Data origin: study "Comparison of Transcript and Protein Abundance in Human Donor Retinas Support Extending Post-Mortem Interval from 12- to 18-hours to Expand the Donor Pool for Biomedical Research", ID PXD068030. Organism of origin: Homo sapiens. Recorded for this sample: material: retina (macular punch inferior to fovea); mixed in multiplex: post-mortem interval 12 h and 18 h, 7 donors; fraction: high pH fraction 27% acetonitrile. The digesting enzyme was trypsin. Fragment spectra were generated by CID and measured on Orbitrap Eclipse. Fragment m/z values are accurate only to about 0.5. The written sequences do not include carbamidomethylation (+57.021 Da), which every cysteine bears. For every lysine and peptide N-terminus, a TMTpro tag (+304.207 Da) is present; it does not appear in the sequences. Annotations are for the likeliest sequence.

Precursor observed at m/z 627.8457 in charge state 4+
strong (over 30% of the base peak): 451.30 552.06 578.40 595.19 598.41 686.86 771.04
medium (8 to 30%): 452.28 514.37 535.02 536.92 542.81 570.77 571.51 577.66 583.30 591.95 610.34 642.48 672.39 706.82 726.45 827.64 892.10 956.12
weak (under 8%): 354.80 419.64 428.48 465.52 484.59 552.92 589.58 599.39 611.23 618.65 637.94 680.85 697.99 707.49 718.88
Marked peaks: 451.30 = y1, 598.41 = y2, 726.45 = y3, 428.48 = y4^2, 591.95 = b8^2, 642.48 = b9^2, 706.82 = b10^2, 771.04 = b11^2, 827.64 = b12^2, 892.10 = b13^2, 956.12 = b14^2, 697.99 = b10-18^2, 583.30 = b8-17^2 or b8-18^2, 452.28 = y1 iso1, 599.39 = y2 iso1
Top candidate: HAQAVEELTEQLEQFK
Probability: 99%
Cleavages seen: 8 of 15
Species: Homo sapiens
Precursor neutral mass: 2507.354 Da